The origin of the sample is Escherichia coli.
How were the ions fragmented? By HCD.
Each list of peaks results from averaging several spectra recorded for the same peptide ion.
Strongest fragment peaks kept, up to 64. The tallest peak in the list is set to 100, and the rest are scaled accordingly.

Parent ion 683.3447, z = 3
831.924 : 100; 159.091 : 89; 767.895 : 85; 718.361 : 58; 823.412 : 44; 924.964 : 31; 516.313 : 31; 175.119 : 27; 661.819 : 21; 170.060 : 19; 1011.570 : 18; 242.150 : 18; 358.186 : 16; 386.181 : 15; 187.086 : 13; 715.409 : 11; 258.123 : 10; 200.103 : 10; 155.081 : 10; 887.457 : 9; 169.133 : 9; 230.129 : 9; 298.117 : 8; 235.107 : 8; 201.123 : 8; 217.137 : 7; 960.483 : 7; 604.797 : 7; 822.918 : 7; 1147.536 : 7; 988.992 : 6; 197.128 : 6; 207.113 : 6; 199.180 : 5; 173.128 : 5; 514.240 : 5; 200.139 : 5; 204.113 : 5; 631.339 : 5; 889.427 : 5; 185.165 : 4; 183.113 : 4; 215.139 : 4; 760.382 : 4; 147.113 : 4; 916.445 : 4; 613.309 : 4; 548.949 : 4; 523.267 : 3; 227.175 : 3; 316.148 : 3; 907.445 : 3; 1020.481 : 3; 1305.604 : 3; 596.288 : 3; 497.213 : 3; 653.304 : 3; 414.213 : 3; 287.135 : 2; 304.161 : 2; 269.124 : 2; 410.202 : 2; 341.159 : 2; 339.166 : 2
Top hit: AGAWQVINYREEDLVER (confidence 99%)
Modified residues: none
Elemental formula: C90H138N26O29
Theoretical neutral mass: 2047.0123 Da
Share of listed intensity explained: 68%
Protein match: Quinone oxidoreductase 1 (qorA, P28304)
Stretches of unproven order: L14-V15
Fragment annotation:
831.924 : 100 y13++; 159.091 : 89 W immonium; 767.895 : 85 y12++; 718.361 : 58 y11++; 823.412 : 44 ?; 924.964 : 31 y14++; 516.313 : 31 y4; 175.119 : 27 y1; 661.819 : 21 y10++; 170.060 : 19 ?; 1011.570 : 18 ?; 242.150 : 18 ?; 358.186 : 16 a4; 386.181 : 15 b4; 187.086 : 13 ?; 715.409 : 11 ?; 258.123 : 10 internal-AW; 200.103 : 10 b3; 155.081 : 10 ?; 887.457 : 9 ?; 169.133 : 9 ?; 230.129 : 9 internal-AW-CO; 298.117 : 8 ?; 235.107 : 8 ?; 201.123 : 8 ?; 217.137 : 7 ?; 960.483 : 7 y15++; 604.797 : 7 y9++; 822.918 : 7 y13-H2O++; 1147.536 : 7 ?; 988.992 : 6 y16++; 197.128 : 6 ?; 207.113 : 6 ?; 199.180 : 5 ?; 173.128 : 5 ?; 514.240 : 5 b5; 200.139 : 5 ?; 204.113 : 5 ?; 631.339 : 5 y5; 889.427 : 5 y7; 185.165 : 4 ?; 183.113 : 4 ?; 215.139 : 4 ?; 760.382 : 4 y6; 147.113 : 4 ?; 916.445 : 4 y14-NH3++; 613.309 : 4 b6; 548.949 : 4 ?; 523.267 : 3 y8++; 227.175 : 3 ?; 316.148 : 3 ?; 907.445 : 3 ?; 1020.481 : 3 ?; 1305.604 : 3 y10-NH3; 596.288 : 3 ?; 497.213 : 3 b5-NH3; 653.304 : 3 y10-NH3++; 414.213 : 3 internal-WQV; 287.135 : 2 y2-NH3; 304.161 : 2 y2; 269.124 : 2 ?; 410.202 : 2 ?; 341.159 : 2 ?; 339.166 : 2 ?